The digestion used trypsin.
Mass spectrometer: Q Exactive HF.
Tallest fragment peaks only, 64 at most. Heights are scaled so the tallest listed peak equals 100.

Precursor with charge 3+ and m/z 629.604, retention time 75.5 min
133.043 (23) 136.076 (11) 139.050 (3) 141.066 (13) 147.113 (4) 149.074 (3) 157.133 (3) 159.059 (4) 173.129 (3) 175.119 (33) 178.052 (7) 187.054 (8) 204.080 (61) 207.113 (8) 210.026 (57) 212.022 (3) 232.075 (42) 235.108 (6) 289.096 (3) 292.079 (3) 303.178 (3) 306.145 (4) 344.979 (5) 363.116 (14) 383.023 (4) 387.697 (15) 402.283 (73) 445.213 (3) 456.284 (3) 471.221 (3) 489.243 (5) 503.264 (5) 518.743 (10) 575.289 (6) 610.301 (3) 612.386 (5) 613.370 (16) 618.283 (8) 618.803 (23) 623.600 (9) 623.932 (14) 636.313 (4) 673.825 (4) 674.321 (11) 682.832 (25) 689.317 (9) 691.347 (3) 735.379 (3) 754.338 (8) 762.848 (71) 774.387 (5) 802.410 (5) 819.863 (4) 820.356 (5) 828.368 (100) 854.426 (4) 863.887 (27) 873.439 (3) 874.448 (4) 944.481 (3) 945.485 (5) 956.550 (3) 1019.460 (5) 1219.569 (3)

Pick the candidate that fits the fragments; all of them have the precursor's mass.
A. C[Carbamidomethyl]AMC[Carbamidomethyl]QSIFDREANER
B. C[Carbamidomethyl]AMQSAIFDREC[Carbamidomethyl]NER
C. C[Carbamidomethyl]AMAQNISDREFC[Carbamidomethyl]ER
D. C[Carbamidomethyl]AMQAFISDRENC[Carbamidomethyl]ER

A, that is, C[Carbamidomethyl]AMC[Carbamidomethyl]QSIFDREANER.

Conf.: confident
Peak identities: [(133.043, "a1"), (175.119, "y1"), (204.080, "a2"), (232.075, "b2"), (289.096, "C[Carbamidomethyl]Q internal"), (292.079, "MC[Carbamidomethyl] internal"), (363.116, "b3"), (387.697, "y6++"), (445.213, "y7++"), (489.243, "y4"), (518.743, "y8++"), (575.289, "y9++"), (618.283, "y5"), (618.803, "y10++"), (623.600, "precursor-H2O+++"), (623.932, "precursor-NH3+++"), (673.825, "y11-H2O++"), (674.321, "y11-NH3++"), (682.832, "y11++"), (754.338, "y12-NH3++"), (762.848, "y12++"), (774.387, "y6"), (828.368, "y13++"), (863.887, "y14++"), (1019.460, "y8-NH3"), (1219.569, "y10-NH3")]